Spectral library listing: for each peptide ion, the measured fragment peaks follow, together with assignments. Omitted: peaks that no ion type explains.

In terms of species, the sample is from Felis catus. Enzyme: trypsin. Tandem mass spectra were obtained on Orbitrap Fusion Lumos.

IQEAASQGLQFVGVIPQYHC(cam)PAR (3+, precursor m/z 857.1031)
1671.842 / 5 "y14"
1543.778 / 13 "y13"
1396.713 / 16 "y12"
1297.645 / 39 "y11"
1240.623 / 7 "y10"
1141.555 / 27 "y9"
1028.472 / 100 "y8"
1011.447 / 6 "y8-NH3"
803.361 / 11 "y6"
686.273 / 7 "internal PQYHC(cam)"
640.299 / 7 "y5"
514.741 / 13 "y8^2+"
503.240 / 5 "y4"
371.192 / 8 "b3"
343.209 / 7 "y3"
299.172 / 7 "internal QGL"
273.119 / 4 "internal SQG"
258.108 / 6 "internal QE"
242.149 / 21 "b2"
226.118 / 5 "internal PQ"
225.123 / 8 "b2-NH3"
175.119 / 5 "y1"
120.080 / 8 "imm(F)"
110.071 / 6 "imm(H)"
101.071 / 6 "imm(Q)"
Certainty: 99%

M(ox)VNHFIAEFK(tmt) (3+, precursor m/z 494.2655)
758.366 / 21 "b6"
723.424 / 38 "y4"
652.387 / 32 "y3"
645.281 / 38 "b5"
617.285 / 18 "a5"
523.344 / 77 "y2"
498.214 / 23 "b4"
434.214 / 14 "b4-CH4SO"
376.276 / 100 "y1"
230.170 / 46 "tag ion"
120.081 / 80 "imm(F)"
110.071 / 37 "imm(H)"
102.055 / 10 "imm(E)"
Certainty: 98%

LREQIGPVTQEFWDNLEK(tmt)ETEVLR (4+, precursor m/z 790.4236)
1019.529 / 61 "y14^2+ 13C"
1019.028 / 39 "y14^2+"
955.007 / 100 "y13^2+ 13C"
954.506 / 68 "y13^2+"
893.520 / 41 "b8"
881.474 / 95 "y12^2+ 13C"
880.974 / 75 "y12^2+"
865.525 / 58 "a8"
788.434 / 75 "y11^2+ 13C"
787.931 / 46 "y11^2+"
730.419 / 74 "y10^2+"
697.399 / 89 "b6"
673.398 / 25 "y9^2+"
640.378 / 44 "b5"
617.361 / 31 "y5"
612.382 / 34 "a5"
552.333 / 18 "y7^2+"
527.293 / 28 "b4"
230.170 / 42 "tag ion"
230.113 / 24 "internal TQ"
175.119 / 31 "y1"
159.091 / 28 "imm(W)"
120.081 / 37 "imm(F)"
Certainty: 99%

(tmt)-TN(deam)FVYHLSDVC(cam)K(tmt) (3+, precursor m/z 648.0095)
950.505 / 20 "y6"
855.445 / 52 "b5"
837.433 / 31 "y5"
692.384 / 26 "b4"
635.371 / 27 "y3"
536.305 / 24 "y2"
446.246 / 20 "b2"
376.276 / 74 "y1"
230.170 / 95 "tag ion"
136.075 / 33 "imm(Y)"
120.081 / 43 "imm(F)"
110.071 / 100 "imm(H)"
Certainty: 98%